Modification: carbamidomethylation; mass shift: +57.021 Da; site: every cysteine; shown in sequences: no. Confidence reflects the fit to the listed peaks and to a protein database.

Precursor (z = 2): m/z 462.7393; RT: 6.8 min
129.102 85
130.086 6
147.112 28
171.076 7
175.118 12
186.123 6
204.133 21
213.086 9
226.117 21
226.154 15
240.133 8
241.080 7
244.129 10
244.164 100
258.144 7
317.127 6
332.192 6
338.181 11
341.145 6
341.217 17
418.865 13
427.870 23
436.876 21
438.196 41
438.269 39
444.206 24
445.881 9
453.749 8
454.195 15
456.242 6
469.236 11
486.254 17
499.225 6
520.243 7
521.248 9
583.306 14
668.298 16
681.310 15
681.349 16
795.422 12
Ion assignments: {"129.102": "y_1-H2O+", "130.086": "y_1-NH3+", "147.112": "y_1+", "226.117": "b_2-H2O+", "226.154": "y_2-H2O+", "244.129": "b_2+", "244.164": "y_2+", "341.145": "int. DPGA", "438.196": "int. PGAPD", "456.242": "y_4+", "469.236": "b_5+", "681.310": "b_7+", "681.349": "y_7+"}
Top hit: KDPGAPDPK
Confidence: almost certain
PTMs: none; Mass error: -7.8 ppm; Cleavages seen: 4 of 8; Source protein: Myosin light chain kinase 2, skeletal/cardiac muscle (Mylk2, Q8VCR8); Location: 52-60; Species: Mus musculus; Neutral mass: 923.464 Da; Order not shown by the fragments: K1-D2, P3-A5, P6-D7

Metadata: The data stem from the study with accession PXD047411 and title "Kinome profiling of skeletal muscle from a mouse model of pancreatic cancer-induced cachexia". Sample from Mus musculus. The sample: strain: C57BL/6J; material: quadriceps muscle; extract: multiplexed kinase inhibitor bead enrichment. Cleaved with trypsin. Spectra from Q Exactive HF, fragmentation method HCD.